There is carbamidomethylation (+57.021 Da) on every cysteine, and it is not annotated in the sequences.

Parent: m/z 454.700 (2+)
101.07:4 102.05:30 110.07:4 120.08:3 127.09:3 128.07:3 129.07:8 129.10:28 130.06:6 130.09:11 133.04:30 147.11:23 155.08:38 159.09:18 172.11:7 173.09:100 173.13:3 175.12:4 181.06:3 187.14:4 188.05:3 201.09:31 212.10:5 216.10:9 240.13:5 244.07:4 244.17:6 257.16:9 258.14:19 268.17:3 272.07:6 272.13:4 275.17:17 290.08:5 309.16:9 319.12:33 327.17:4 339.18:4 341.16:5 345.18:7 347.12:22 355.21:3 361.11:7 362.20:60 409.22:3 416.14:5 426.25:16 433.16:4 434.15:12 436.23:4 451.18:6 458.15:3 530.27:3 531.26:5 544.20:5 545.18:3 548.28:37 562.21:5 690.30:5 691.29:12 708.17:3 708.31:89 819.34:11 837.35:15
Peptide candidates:
  AECWSQK, firm
Modifications: only the fixed ones; Theoretical neutral mass: 907.3858 Da; Matched intensity: 78%; Cleavages seen: 6 of 6; Precursor neutral mass: 907.385 Da; Order not fixed by the main ion series: none
Ion assignments:
- 101.07: imm. Q
- 102.05: imm. E
- 129.10: y1-H2O+
- 130.09: y1-NH3+
- 133.04: imm. C(cam)
- 147.11: y1+
- 159.09: imm. W
- 173.09: a2+
- 201.09: b2+
- 216.10: int(SQ)
- 257.16: y2-H2O+
- 258.14: y2-NH3+
- 272.07: int(EC-H2O)
- 275.17: y2+
- 290.08: int(EC)
- 319.12: int(CW-CO)
- 345.18: y3-NH3+
- 347.12: int(CW)
- 361.11: b3+
- 362.20: y3+
- 416.14: int(CWS-H2O)
- 434.15: int(CWS)
- 530.27: y4-H2O+
- 531.26: y4-NH3+
- 548.28: y4+
- 562.21: int(CWSQ)
- 690.30: y5-H2O+
- 691.29: y5-NH3+
- 708.31: y5+
- 819.34: y6-H2O+
- 837.35: y6+

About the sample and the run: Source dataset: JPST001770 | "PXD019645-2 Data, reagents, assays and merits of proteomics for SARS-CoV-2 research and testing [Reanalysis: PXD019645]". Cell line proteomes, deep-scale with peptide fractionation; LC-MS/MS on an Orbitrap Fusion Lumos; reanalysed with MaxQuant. The proteins had been digested by trypsin. Measured on Orbitrap Fusion Lumos.